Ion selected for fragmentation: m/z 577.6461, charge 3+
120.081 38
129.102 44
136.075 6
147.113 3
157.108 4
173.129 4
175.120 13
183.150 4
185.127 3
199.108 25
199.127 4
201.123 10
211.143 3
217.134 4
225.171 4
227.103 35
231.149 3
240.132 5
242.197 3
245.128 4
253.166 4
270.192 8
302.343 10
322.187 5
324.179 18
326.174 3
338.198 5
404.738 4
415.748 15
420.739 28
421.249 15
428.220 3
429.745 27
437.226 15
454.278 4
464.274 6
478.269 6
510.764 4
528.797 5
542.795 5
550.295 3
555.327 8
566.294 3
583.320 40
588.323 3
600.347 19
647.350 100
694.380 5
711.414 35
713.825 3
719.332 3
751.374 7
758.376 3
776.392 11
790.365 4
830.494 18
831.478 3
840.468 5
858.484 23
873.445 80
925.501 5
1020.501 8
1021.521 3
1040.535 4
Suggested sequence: RLPSEKFPEPEVFR, 99%
Modifications: none | Calculated mass: 1729.9152 Da | Error: +0.8 ppm | Share of listed intensity explained: 72% | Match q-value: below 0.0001 | Protein match: LSU ribosomal protein L18AE (QR46_4148, A0A132NPC7) | Order taken from the database: R1-L2, P3-S4, E11-V12
Peak annotations: 120.081: F immonium, 157.108: y1-H2O, 175.120: y1, 183.150: int(LP-CO), 199.108: int(PE-CO), 211.143: int(LP), 217.134: int(FP-CO), 227.103: int(PE), 242.197: a2, 245.128: int(FP), 253.166: b2-NH3, 270.192: b2, 322.187: y2, 324.179: y5++, 326.174: int(PEV), 420.739: b7-H2O++, 428.220: y7-H2O++, 429.745: b7++, 437.226: y7++, 454.278: b4, 478.269: b8++, 510.764: y8++, 542.795: b9++, 550.295: y4, 555.327: a5, 566.294: b5-NH3, 583.320: b5, 647.350: y5, 694.380: b6-NH3, 711.414: b6, 758.376: y6-H2O, 776.392: y6, 840.468: b7-H2O, 858.484: b7, 873.445: y7

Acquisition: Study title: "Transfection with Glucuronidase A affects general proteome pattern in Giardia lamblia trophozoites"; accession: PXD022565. Biological source: Giardia duodenalis assemblage B. Sample conditions: strain: WBC6; material: trophozoites; genotype: wild type (untransfected); medium: modified TYI-S-33. Proteolytic enzyme: trypsin. These are HCD spectra acquired on Q Exactive HF.